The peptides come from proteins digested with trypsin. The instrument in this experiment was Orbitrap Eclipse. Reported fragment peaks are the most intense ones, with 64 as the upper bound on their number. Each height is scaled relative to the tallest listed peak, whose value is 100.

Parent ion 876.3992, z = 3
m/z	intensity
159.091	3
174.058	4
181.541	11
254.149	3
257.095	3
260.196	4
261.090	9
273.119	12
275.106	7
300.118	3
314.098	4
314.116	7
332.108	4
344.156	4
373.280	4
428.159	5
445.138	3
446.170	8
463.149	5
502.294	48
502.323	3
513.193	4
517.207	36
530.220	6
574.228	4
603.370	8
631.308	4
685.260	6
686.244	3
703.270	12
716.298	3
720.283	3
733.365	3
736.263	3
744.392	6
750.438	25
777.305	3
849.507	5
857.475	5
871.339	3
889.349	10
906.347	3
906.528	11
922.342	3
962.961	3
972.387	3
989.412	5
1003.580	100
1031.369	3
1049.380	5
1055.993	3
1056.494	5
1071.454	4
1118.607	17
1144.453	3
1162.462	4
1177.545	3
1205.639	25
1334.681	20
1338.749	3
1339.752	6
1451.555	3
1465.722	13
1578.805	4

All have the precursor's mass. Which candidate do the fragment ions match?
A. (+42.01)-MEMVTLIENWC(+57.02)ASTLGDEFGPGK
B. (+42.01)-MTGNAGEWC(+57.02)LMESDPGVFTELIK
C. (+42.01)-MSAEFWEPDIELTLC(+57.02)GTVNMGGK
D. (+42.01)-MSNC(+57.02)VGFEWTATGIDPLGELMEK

B
Matched b and y ions stand at 1 for A, 26 for B, 2 for C and 2 for D.

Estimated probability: 0.99
Assignments: imm(W) = 159.091, b1+ = 174.058, internal-PGV = 254.149, b2-H2O+ = 257.095, y2+ = 260.196, internal-ME = 261.090, internal-TGN = 273.119, b2+ = 275.106, internal-SDP = 300.118, internal-ESD-H2O = 314.098, b3-H2O+ = 314.116, internal-ESD = 332.108, internal-TGNA = 344.156, y3+ = 373.280, b4-H2O+ = 428.159, b4+ = 446.170, internal-MESD = 463.149, y9++ = 502.294, y4+ = 502.323, b5+ = 517.207, b6+ = 574.228, y5+ = 603.370, internal-PGVFTE = 631.308, b7-H2O+ = 685.260, b7-NH3+ = 686.244, b7+ = 703.270, y13++ = 733.365, y6+ = 750.438, y7+ = 849.507, b8-H2O+ = 871.339, b8+ = 889.349, y8+ = 906.528, y16++ = 962.961, y9+ = 1003.580, b9-H2O+ = 1031.369, b9+ = 1049.380, y18++ = 1055.993, y18++ iso1 = 1056.494, y10+ = 1118.607, b10-H2O+ = 1144.453, b10+ = 1162.462, y11+ = 1205.639, y12+ = 1334.681, y13+ = 1465.722, y14+ = 1578.805